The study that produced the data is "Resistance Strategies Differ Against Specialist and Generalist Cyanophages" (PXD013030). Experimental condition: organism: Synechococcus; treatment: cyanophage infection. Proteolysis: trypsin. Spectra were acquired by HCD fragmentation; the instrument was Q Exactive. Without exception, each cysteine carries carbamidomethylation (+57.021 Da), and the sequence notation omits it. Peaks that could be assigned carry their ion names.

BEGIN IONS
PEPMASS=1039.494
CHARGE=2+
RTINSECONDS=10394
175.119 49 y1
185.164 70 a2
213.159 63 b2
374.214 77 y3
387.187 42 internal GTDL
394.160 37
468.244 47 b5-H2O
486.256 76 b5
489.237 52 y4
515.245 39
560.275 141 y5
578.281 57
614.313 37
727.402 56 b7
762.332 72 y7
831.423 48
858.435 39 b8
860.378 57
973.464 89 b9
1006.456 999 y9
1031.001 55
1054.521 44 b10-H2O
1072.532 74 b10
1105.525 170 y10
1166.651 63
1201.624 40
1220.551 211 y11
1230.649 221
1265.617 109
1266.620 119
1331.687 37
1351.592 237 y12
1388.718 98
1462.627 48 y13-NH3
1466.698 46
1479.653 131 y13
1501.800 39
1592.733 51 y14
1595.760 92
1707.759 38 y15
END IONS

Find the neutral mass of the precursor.
By the relation M = (m/z − 1.00728) × 2, M is 2076.973 Da.

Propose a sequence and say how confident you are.
LVGTDLQMDVPFSDADQAR
Confidence: very high

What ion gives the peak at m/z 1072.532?
m/z 1072.532 = b10; the first 10 residues (LVGTDLQMDV), charge 1+.

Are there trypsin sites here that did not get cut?
No, none.

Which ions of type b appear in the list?
b2, b5, b7, b8, b9 and b10.